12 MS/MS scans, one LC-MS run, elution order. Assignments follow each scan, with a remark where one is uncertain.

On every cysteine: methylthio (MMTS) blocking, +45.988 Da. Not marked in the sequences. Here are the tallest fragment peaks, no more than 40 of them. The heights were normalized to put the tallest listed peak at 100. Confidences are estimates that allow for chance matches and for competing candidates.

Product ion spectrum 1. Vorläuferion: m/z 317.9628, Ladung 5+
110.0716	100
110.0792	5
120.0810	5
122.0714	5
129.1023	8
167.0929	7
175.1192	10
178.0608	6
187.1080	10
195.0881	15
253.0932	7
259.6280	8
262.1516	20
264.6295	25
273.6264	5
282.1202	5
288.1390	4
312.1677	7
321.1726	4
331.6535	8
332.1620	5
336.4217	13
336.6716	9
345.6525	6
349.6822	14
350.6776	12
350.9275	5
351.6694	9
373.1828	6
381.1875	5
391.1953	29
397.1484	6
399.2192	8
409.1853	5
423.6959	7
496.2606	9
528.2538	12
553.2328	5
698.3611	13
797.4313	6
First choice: unidentified

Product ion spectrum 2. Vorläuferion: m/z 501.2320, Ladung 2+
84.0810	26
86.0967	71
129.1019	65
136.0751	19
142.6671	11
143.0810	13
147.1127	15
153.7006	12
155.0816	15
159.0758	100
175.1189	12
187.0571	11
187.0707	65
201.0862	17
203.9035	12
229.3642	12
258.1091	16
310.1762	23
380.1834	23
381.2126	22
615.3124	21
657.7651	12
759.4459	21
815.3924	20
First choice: DAAEAYAYK (confidence 95%)
PTMs: none
Bonds covered: 6 of 8
Protein: Cuticle protein 12.5-like (LOC103520723, A0A3Q0JK44)
Protein positions: 47-55
Stretches of unproven order: D1-A2, A5-Y6
Matched peaks: imm K-NH3 84.08 | y1-H2O+ 129.10 | imm Y 136.08 | AA internal 143.08 | y1+ 147.11 | a2+ 159.08 | b2+ 187.07 | AE internal 201.09 | b3+ 258.11 | y2+ 310.18 | y3+ 381.21 | y5+ 615.31 | y7+ 815.39

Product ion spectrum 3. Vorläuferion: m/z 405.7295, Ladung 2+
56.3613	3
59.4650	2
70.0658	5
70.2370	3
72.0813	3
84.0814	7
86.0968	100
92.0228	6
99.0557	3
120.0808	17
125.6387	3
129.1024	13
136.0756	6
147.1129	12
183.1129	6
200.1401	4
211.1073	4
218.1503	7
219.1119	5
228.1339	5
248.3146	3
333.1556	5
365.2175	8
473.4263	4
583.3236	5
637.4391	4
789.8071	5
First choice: LNAFFAK (confidence 65%)
Matched peaks: imm K-NH3 84.08 | imm L/I 86.10 | imm F 120.08 | y1-H2O+ 129.10 | y1+ 147.11 | a2+ 200.14 | b2-NH3+ 211.11 | y2+ 218.15 | AF internal 219.11 | b2+ 228.13 | NAF internal 333.16 | y3+ 365.22 | y5+ 583.32

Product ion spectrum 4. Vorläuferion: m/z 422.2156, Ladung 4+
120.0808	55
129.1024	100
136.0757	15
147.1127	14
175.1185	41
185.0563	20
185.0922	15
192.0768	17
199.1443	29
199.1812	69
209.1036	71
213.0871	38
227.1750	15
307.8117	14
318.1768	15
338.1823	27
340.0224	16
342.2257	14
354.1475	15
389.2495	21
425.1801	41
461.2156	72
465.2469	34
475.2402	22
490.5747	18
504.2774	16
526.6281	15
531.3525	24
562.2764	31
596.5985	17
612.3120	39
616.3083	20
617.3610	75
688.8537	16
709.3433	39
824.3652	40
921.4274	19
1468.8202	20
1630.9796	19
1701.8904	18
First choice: none found

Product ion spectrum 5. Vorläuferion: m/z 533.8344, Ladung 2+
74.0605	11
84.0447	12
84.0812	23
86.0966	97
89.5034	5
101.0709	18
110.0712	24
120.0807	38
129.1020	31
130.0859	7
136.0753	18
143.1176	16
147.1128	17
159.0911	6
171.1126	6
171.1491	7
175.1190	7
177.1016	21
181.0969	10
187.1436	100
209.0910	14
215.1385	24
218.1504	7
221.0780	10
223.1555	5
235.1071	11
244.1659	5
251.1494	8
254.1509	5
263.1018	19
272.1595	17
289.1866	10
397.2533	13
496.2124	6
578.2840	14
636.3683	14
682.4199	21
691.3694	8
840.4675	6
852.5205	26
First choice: TLGITALHIK (confidence 70%)
Matched peaks: a1+ 74.06 | imm K-NH3 84.08 | imm L/I 86.10 | imm H 110.07 | y1-H2O+ 129.10 | y1-NH3+ 130.09 | LG-CO internal 143.12 | y1+ 147.11 | LG internal 171.11 | a2+ 187.14 | b2+ 215.14 | LH-CO internal 223.16 | a3+ 244.17 | LH internal 251.15 | b3-H2O+ 254.15 | b3+ 272.16 | y3+ 397.25 | y6+ 682.42 | y8+ 852.52

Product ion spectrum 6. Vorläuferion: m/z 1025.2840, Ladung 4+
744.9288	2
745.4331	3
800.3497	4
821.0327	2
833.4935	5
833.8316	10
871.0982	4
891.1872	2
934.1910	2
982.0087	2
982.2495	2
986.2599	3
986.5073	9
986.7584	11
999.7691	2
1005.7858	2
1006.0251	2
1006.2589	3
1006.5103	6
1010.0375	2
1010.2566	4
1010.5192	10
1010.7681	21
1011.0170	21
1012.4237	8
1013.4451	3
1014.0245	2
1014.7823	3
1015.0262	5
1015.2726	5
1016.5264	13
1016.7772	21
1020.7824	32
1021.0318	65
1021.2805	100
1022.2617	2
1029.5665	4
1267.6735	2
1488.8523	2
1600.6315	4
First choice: not identified

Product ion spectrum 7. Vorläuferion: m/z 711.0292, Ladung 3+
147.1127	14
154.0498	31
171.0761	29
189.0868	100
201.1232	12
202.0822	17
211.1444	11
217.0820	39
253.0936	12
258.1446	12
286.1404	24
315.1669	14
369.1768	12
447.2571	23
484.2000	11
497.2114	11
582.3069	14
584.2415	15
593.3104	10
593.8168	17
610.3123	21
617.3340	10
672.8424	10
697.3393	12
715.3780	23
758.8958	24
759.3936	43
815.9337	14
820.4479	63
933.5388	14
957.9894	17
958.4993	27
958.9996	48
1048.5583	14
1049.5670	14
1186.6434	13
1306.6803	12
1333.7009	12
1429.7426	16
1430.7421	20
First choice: no confident match

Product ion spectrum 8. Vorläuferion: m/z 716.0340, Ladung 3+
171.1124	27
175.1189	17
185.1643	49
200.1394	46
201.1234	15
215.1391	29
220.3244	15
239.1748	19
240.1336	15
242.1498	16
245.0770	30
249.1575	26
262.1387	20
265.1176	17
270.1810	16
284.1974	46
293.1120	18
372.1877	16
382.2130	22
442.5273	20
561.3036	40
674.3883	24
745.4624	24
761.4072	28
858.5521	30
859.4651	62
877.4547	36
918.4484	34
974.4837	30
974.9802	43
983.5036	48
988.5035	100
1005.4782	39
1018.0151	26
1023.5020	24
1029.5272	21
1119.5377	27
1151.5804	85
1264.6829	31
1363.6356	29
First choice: no reliable match

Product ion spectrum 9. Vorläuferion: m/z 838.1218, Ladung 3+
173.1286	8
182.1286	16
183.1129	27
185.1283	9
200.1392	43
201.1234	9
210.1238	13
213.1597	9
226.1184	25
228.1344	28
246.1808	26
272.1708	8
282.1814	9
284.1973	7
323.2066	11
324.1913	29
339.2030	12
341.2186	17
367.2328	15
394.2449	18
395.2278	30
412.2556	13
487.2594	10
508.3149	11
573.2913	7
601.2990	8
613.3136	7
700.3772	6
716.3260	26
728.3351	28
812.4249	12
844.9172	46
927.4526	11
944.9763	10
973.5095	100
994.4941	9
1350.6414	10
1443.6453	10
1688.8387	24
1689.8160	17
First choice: unknown

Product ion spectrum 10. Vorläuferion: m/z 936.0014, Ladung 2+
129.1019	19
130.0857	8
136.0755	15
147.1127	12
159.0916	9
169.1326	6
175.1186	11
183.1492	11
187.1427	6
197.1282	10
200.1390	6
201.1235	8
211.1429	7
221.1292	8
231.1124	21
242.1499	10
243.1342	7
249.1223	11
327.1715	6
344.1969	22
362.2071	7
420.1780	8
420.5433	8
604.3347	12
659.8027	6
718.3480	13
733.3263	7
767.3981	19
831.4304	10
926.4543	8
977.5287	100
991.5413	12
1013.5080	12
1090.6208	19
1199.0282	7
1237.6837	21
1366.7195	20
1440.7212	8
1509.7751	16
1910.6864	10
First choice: no peptide assigned

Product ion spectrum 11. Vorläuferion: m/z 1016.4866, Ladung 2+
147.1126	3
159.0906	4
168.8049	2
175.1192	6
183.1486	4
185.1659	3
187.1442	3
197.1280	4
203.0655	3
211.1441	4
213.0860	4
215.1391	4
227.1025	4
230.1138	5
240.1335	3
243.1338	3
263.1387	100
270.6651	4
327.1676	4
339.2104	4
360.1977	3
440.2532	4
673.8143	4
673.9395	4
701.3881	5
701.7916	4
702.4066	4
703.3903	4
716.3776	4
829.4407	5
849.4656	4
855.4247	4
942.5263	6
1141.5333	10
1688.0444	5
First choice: no reliable match

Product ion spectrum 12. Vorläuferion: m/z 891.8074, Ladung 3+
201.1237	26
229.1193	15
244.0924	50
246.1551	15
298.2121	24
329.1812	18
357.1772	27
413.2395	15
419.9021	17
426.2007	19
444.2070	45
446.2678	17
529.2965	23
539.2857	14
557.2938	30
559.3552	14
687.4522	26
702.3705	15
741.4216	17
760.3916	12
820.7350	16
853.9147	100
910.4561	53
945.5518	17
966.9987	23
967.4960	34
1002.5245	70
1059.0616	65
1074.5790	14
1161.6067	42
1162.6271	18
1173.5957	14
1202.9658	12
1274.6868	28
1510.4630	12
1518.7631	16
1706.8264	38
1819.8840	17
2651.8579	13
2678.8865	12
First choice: unknown

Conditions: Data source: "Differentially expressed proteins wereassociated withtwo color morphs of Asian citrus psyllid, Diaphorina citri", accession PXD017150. Derived from Diaphorina citri. Cleaved with trypsin. Recorded on Q Exactive.